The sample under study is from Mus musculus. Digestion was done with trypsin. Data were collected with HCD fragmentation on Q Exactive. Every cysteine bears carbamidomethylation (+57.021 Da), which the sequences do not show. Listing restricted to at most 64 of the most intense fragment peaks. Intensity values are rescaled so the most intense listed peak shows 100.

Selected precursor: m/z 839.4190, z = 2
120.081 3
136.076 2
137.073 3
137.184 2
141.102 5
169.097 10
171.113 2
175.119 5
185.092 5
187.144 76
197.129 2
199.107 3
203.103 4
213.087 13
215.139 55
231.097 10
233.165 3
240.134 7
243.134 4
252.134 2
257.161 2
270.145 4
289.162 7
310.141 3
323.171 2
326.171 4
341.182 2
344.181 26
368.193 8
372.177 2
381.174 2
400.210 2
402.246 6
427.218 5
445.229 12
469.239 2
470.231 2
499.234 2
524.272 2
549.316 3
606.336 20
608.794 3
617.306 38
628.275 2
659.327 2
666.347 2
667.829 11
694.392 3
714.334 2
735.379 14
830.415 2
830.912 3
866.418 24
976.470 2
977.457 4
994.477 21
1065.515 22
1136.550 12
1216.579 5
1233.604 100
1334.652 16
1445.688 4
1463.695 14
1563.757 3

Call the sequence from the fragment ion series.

The uncharged mass of the precursor at m/z 839.4190 (2+) is 1676.823 Da.

The y series goes from the C-terminus, and its starting value is water plus a proton (19.018):
y1 175.119: +156.101 = R
y2 289.162: +114.043 = N
y3 402.246: +113.084 = L/I
y4 549.316: +147.070 = F
y5 606.336: +57.020 = G
y6 735.379: +129.043 = E
y7 866.418: +131.039 = M
y8 994.477: +128.059 = Q
y9 1065.515: +71.038 = A
y10 1136.550: +71.035 = A
y11 1233.604: +97.054 = P
y12 1334.652: +101.048 = T
y13 1463.695: +129.043 = E
What remains between the final y ion and the whole peptide (MH+)? 214.14 = a gap (could be L/I + T, in either order)

Reading from the N-terminal end, the b series starts at a proton (1.007):
b2 215.139: +214.132 = a gap (could be L/I + T, in either order)
b3 344.181: +129.042 = E
b4 445.229: +101.048 = T

Together the steps give [214.132 Da]ETPAAQMEGFLNR, with each open stretch written as its mass. Any L could be I.

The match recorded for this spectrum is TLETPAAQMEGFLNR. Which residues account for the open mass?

Gap 214.132 -> TL (214.132)
Peptide mass: 1676.819 Da (calculated).

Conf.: secure, 99%
Assignments: 120.081 [immonium F], 141.102 [PA-CO internal], 169.097 [PA internal], 171.113 [TP-CO internal], 175.119 [y1], 187.144 [a2], 197.129 [b2-H2O], 199.107 [TP internal], 203.103 [ET-CO internal], 213.087 [ET-H2O internal], 215.139 [b2], 231.097 [ET internal], 240.134 [PAA internal], 243.134 [LE internal], 252.134 [TPA-H2O internal], 270.145 [TPA internal], 289.162 [y2], 326.171 [b3-H2O], 341.182 [TPAA internal], 344.181 [b3], 368.193 [PAAQ internal], 402.246 [y3], 427.218 [b4-H2O], 445.229 [b4], 499.234 [PAAQM internal], 524.272 [b5-H2O], 549.316 [y4], 606.336 [y5], 608.794 [y11-NH3 2+], 617.306 [y11 2+], 628.275 [PAAQME internal], 666.347 [b7-H2O], 667.829 [y12 2+], 735.379 [y6], 830.415 [p-H2O 2+], 830.912 [p-H2O 2+ 13C], 866.418 [y7], 976.470 [y8-H2O], 977.457 [y8-NH3], 994.477 [y8], 1065.515 [y9], 1136.550 [y10], 1216.579 [y11-NH3], 1233.604 [y11], 1334.652 [y12], 1445.688 [y13-H2O], 1463.695 [y13]